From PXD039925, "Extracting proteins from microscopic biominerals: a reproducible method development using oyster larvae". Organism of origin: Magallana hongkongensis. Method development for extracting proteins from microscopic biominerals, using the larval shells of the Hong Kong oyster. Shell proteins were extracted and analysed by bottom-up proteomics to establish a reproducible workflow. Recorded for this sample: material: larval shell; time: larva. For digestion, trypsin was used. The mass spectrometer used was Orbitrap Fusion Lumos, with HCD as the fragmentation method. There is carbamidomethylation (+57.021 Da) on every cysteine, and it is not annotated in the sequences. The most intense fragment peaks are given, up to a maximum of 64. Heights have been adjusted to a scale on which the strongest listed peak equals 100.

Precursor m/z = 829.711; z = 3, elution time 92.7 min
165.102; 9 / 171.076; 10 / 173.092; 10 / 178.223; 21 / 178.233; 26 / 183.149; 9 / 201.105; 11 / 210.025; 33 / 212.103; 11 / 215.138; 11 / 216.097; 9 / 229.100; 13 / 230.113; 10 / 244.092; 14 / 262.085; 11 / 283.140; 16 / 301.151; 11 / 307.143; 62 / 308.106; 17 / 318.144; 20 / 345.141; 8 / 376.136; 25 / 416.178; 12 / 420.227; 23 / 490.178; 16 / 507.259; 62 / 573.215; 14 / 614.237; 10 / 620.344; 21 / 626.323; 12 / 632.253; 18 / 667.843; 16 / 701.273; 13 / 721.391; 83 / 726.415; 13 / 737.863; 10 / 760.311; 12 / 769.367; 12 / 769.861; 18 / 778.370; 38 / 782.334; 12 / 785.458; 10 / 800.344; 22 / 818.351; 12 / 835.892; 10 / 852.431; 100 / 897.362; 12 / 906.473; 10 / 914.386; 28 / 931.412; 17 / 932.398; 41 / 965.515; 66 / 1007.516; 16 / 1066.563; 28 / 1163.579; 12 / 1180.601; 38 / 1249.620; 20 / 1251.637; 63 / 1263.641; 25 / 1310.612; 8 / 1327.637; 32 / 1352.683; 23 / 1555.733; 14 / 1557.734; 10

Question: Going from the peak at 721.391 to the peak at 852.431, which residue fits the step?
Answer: The separation is 131.040, consistent with methionine (M) at residue mass 131.040.

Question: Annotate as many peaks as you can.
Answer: 307.143 = y2 +CK; 420.227 = y3 +L; 507.259 = y4 +S; 620.344 = y5 +L; 721.391 = y6 +T; 852.431 = y7 +M; 965.515 = y8 +L; 1066.563 = y9 +T; 1180.601 = y10 +N; 1327.637 = y11 +M(ox); 1555.733 = y13 +PM; 778.370 = y13++; 173.092 = b2 +AT; 301.151 = b3 +Q; 416.178 = b4 +D; 632.253 = b6 +N(deam)T; 818.351 = b8 +SV; 932.398 = b9 +N; 1163.579 = y10-NH3; 1263.641 = y11-CH4SO; 1310.612 = y11-NH3; 769.367 = y13-H2O++; 769.861 = y13-NH3++; 283.140 = b3-H2O; 614.237 = b6-H2O; 701.273 = b7-H2O; 800.344 = b8-H2O; 914.386 = b9-H2O; 201.105 = int PM-CO; 212.103 = int NP; 215.138 = int TL; 216.097 = int NT; 229.100 = int PM; 230.113 = int TQ; 244.092 = int QD; 262.085 = int M(ox)N; 345.141 = int TQD; 376.136 = int PMM(ox); 490.178 = int NPMM(ox)

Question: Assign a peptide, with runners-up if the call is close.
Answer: ATQDN(deam)TSVNPMM(ox)NTLMTLSLCK - fairly confident

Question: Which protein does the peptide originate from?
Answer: Uncharacterized protein (A0A8W8L097, Magallana gigas), residues 90 to 111 (other genes whose proteins hold it: 2).

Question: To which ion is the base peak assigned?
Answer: Identity of m/z 852.431: y7 - the last 7 residues (MTLSLCK), charge 1+.